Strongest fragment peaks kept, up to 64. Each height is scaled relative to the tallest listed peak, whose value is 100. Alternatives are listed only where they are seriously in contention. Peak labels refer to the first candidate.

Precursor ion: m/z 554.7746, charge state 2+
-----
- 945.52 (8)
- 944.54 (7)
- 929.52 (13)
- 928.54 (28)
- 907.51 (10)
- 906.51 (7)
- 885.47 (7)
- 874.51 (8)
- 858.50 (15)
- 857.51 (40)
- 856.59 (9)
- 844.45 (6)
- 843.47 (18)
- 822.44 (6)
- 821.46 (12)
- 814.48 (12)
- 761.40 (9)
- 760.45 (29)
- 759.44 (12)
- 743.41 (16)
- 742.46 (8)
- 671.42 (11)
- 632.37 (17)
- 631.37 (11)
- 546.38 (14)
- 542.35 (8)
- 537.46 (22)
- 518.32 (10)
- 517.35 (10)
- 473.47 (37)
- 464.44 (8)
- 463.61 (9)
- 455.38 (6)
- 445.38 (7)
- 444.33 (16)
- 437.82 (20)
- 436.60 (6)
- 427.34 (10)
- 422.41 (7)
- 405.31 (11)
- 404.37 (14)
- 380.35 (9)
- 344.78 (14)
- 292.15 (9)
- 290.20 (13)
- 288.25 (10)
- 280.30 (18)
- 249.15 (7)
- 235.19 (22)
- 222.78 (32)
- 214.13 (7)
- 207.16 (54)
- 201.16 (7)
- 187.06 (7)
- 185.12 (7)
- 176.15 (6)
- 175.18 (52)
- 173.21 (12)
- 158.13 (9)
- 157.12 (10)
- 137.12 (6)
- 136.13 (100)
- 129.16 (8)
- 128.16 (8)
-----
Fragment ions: {"y1 +R": 175.18, "y2 +I": 288.25, "y3 +R": 444.33, "y4++ +D": 280.30, "y5++ +E": 344.78, "y7 +GE": 874.51, "y7++": 437.82, "y8 +A": 945.52, "y8++": 473.47, "b2 +YA": 235.19, "b3 +G": 292.15, "b7": 821.46, "y1-H2O": 157.12, "y3-NH3": 427.34, "y4-NH3": 542.35, "y5-NH3": 671.42, "y7-NH3": 857.51, "y8-NH3": 928.54, "a2": 207.16, "a8": 906.51, "b7 isotope": 822.44, "y7-NH3 isotope": 858.50, "y8-NH3 isotope": 929.52}
Likeliest peptide: YAGEEDRIR
Confidence: 0.99
PTMs: none; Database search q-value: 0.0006; Protein: Uncharacterized protein (Tb07.5F10.840, Q57UM3); Neutral mass: 1107.535 Da

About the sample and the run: The sample was obtained from Trypanosoma brucei. Sample details: strain: procyclic form 29-13; material: mitochondrial extract; extract: streptavidin pulldown of biotinylated proteins; genotype: RESC8-TurboID, RESC14 RNAi. The peptides come from proteins digested with trypsin. Data were collected with HCD fragmentation on Orbitrap Fusion Lumos. Fragment tolerance: 0.5 m/z.